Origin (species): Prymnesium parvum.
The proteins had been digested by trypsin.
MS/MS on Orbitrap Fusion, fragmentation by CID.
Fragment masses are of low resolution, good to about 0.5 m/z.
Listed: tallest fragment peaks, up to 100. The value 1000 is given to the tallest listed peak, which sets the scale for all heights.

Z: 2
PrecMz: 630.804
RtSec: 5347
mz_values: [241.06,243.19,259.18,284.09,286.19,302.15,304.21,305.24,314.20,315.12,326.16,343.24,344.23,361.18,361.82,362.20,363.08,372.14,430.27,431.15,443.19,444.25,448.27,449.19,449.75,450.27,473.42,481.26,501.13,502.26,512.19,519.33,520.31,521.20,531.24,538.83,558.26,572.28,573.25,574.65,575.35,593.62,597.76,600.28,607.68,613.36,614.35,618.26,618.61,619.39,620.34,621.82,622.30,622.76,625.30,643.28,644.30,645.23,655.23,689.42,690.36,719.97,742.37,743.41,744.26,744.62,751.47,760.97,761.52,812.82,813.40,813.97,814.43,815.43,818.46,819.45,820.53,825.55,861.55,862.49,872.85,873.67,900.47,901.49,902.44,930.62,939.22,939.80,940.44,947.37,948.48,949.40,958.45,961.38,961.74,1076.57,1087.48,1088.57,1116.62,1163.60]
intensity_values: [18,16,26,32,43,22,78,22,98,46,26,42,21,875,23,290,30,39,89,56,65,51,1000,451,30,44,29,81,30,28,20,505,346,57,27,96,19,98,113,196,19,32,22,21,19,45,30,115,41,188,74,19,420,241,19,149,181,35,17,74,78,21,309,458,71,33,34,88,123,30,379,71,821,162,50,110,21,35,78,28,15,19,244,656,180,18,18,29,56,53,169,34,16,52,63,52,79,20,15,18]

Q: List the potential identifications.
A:
  (ac)-SAIEEAVASGER, 0.99

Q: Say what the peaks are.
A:
448.27: y4
361.18: y3
519.33: y5
813.40: b8
742.37: b7
900.47: b9
622.76: prec-NH3^2+
643.28: b6
618.26: y6
572.28: b5
314.20: b3
430.27: y4-H2O
304.21: y2
689.42: y7
443.19: b4
947.37: y9
818.46: y8
343.24: y3-H2O
600.28: y6-H2O
625.30: b6-H2O

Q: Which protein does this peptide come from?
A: Proteasome activator PA28 C-terminal domain-containing protein (AB1Y20_011369, A0AB34IMN9), residues 2 to 13.